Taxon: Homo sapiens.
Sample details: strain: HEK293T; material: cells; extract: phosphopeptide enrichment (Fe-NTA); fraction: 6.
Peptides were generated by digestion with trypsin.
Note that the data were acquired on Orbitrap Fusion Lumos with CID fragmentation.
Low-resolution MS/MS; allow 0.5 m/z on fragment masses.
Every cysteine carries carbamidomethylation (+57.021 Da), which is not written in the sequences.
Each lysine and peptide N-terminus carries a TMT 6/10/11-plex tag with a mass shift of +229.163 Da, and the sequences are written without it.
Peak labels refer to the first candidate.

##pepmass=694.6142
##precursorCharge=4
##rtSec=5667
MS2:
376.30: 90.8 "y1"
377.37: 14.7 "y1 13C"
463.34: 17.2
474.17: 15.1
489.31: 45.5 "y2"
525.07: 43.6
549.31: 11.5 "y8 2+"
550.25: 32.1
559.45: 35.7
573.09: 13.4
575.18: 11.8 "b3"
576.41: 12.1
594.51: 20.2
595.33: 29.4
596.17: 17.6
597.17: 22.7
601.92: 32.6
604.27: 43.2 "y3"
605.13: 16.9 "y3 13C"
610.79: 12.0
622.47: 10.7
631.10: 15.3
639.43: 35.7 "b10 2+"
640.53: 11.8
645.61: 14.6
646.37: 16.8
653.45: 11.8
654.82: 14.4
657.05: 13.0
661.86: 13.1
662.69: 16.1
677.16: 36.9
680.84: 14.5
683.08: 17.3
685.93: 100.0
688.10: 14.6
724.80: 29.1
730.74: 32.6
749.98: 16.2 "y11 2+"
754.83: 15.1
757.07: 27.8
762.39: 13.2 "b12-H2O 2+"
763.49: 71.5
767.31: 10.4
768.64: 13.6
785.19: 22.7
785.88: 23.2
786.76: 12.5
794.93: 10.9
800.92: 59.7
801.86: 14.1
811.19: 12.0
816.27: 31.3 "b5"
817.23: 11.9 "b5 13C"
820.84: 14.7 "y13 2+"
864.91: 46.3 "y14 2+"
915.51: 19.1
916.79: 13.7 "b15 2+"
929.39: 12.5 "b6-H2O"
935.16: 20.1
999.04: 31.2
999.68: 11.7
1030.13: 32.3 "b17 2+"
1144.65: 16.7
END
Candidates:
  ESELQMTSAAS[Phospho]PHPGLLLDLK, probability 90%
  ESELQMTS[Phospho]AASPHPGLLLDLK, probability 5%
Modifications: phosphorylation on S11; Molecular formula: C113[13C]8H202N27[15N]2O40PS; Precursor mass error: -2.0 ppm; Bonds covered: 11 of 20; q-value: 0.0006; Protein match: Zinc finger protein 106 (ZNF106, Q9H2Y7); Organism: Homo sapiens; Neutral mass: 2774.428 Da